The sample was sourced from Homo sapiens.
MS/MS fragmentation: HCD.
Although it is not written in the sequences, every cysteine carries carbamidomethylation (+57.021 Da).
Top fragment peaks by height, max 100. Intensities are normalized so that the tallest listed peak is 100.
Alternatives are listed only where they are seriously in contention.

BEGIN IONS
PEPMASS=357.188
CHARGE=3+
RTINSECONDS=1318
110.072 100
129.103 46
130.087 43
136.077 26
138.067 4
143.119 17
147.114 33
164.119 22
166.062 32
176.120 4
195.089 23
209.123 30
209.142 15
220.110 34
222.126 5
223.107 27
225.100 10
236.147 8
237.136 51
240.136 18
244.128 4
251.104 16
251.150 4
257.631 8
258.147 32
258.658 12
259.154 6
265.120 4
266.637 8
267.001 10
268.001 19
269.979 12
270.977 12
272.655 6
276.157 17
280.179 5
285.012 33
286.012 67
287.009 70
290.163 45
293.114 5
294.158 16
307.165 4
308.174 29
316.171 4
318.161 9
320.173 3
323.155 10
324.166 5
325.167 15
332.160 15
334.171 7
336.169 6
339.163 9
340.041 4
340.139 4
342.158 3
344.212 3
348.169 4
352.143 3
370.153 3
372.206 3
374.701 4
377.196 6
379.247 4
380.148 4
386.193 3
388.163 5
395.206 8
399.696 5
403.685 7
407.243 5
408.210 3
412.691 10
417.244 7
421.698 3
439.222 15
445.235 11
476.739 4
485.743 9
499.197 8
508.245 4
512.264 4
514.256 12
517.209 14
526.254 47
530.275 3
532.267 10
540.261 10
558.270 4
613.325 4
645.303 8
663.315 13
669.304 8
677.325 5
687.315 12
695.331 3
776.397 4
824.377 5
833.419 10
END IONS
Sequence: VHGLHSYEK
Confidence: 99%
Formula: C48H72N14O14 | Backbone bonds with an ion: 8 of 8 | From protein: Inosine-5'-monophosphate dehydrogenase 1 (IMPDH1, P20839) | Location: 503-511 | Measured neutral mass: 1068.542 Da
Matched peaks: 110.072 imm. H; 237.136 b2; 526.254 y4; 129.103 y1-H2O; 130.087 y1-NH3; 147.114 y1; 258.147 y2-H2O; 308.174 internal HGL; 136.077 imm. Y; 276.157 y2; 294.158 b3; 332.160 y5++; 439.222 y3; 209.142 a2; 517.209 internal HSYE; 663.315 y5; 445.235 internal HGLH; 323.155 y5-H2O++; 833.419 y7; 485.743 y8++; 395.206 internal GLHS; 645.303 y5-H2O; 272.655 b5++; 407.243 b4; 324.166 y8+++; 388.163 internal HSY; 476.739 y8-H2O++; 379.247 a4; 307.165 b6-H2O++; 380.148 internal SYE; 508.245 y4-H2O; 613.325 b6-H2O; 316.171 b6++; 776.397 y6; 370.153 internal HSY-H2O; 408.210 y7-H2O++